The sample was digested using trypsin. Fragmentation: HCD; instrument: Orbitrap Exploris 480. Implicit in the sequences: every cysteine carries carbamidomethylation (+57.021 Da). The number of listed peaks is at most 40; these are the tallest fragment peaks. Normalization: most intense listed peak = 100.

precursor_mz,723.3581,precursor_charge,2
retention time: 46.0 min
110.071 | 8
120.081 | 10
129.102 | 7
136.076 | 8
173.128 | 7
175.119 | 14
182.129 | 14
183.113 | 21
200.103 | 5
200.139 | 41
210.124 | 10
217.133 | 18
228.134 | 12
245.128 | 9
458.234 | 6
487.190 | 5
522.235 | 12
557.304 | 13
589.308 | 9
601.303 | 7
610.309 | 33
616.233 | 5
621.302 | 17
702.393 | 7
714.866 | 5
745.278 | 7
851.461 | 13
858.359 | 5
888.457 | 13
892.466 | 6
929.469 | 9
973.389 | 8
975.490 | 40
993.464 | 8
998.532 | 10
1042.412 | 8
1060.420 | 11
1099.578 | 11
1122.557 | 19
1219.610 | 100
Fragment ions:
ion	m/z
y1 +R	175.119
y7	851.461
y8 +F	998.532
y9 +T	1099.578
b3 +AGA	200.103
F immonium	120.081
Sequence: AGAM[Oxidation]TFTDFLVTR
How sure: very likely, 90%
Modified residues: oxidation on M4; Elemental formula: C64H100N16O20S; Theoretical neutral mass: 1444.7021 Da; Error: -0.3 ppm; Explained intensity: 11%; Backbone bonds with an ion: 5 of 12; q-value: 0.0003; Measured neutral mass: 1444.702 Da; Residues whose order the peaks leave open: A1-A3, T7-T12
Further peaks fit a co-eluting peptide: QVPFSGEIWIDR (2+), giving b2 228.134, y4 589.308, y5 702.393, y7 888.457, y8 975.490, y9 1122.557, y10 1219.610